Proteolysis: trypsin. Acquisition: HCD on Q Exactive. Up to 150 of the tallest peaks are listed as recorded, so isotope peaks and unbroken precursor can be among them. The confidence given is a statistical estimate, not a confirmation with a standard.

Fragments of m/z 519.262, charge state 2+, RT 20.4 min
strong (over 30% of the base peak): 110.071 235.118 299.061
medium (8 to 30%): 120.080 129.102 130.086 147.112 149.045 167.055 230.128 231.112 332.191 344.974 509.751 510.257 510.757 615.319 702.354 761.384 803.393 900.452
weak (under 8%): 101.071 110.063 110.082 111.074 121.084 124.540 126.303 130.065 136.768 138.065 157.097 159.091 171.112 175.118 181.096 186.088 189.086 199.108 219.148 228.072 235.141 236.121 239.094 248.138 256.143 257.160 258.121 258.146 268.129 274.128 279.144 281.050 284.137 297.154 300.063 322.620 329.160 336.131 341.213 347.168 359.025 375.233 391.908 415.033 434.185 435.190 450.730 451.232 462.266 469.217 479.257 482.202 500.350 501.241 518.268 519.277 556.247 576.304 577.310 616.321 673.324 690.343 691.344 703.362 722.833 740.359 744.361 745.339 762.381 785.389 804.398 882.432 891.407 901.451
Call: HPTSPWGQK (99%)
Elemental formula: C47H68N14O13; Order not fixed by the main ion series: P5-W6, G7-Q8
Peak labels: [(147.112, "y1"), (332.191, "y3"), (615.319, "y5"), (702.354, "y6"), (803.393, "y7"), (900.452, "y8"), (450.730, "y8²⁺"), (235.118, "b2"), (891.407, "b8"), (129.102, "y1-H2O"), (130.086, "y1-NH3"), (257.160, "y2-H2O"), (258.146, "y2-NH3"), (501.241, "y4-NH3"), (785.389, "y7-H2O"), (745.339, "b7-H2O"), (510.257, "p-H2O²⁺"), (171.112, "internal PT-CO"), (181.096, "internal PT-H2O"), (186.088, "internal GQ"), (189.086, "internal TS"), (199.108, "internal PT"), (256.143, "internal PW-CO"), (284.137, "internal PW"), (469.217, "internal PWGQ"), (101.071, "Q immonium"), (110.071, "H immonium"), (159.091, "W immonium"), (111.074, "H immonium isotope"), (236.121, "b2 isotope"), (451.232, "y8²⁺ isotope"), (510.757, "p-H2O²⁺ isotope"), (616.321, "y5 isotope"), (703.362, "y6 isotope"), (804.398, "y7 isotope"), (901.451, "y8 isotope")]